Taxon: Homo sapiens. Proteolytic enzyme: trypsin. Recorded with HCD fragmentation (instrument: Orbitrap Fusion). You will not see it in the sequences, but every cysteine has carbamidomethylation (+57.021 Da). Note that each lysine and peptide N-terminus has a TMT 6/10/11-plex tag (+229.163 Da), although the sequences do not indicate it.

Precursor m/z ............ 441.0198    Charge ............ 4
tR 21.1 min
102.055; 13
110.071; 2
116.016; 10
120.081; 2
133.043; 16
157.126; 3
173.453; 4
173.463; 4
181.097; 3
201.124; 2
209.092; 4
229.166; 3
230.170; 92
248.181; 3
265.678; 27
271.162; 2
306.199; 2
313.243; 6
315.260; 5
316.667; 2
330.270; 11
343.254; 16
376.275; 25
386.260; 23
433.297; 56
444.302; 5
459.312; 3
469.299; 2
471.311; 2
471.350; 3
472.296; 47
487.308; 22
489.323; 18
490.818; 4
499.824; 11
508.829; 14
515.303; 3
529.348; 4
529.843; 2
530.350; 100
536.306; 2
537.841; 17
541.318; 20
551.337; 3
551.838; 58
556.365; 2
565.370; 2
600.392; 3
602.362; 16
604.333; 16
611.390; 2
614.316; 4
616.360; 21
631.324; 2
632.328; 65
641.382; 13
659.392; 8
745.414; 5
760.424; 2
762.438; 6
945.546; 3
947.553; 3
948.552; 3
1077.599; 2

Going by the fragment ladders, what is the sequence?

The 4+ precursor ion, m/z 441.0198, has neutral mass 1760.050 Da.

The y series goes from the C-terminus, and its starting value is water plus a proton (19.018):
y1 376.275: +357.257 = K(+229.16)
y2 433.297: +57.022 = G
y3 530.350: +97.053 = P
y4 659.392: +129.042 = E
Gap between the last y ion and the whole peptide (MH+): 1101.67 = residues not identified by this step

Stepping through the b ions from the N-terminus, beginning from a proton (1.007):
b1 343.254: +342.247 = L/I with the terminal +229.16
b2 472.296: +129.042 = E
b3 632.328: +160.032 = C(+57.02)
b4 745.414: +113.086 = L/I

Joining the ladders at b 745.414 and y 659.392: 357.26 = K(+229.16)

Peptide matched to the spectrum: LECLKEPGK, computed mass 1760.047 Da. Caveat: nothing in these steps tells L from I.

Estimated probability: 0.99
Marked peaks: 102.06 immonium E; 133.04 immonium C(cam); 230.17 cleaved tag; 265.68 y3 2+; 315.26 a1; 343.25 b1; 376.28 y1; 433.30 y2; 444.30 a2; 459.31 int(KE-CO); 469.30 int(KE-H2O); 471.35 int(LK); 472.30 b2; 487.31 int(KE); 499.82 y5-H2O 2+; 508.83 y5 2+; 530.35 y3; 551.84 b5 2+; 556.37 y6-H2O 2+; 565.37 y6 2+; 600.39 int(LKE); 604.33 a3; 614.32 b3-H2O; 616.36 b6 2+; 632.33 b3; 641.38 y4-H2O; 659.39 y4; 745.41 b4; 760.42 int(ECLK)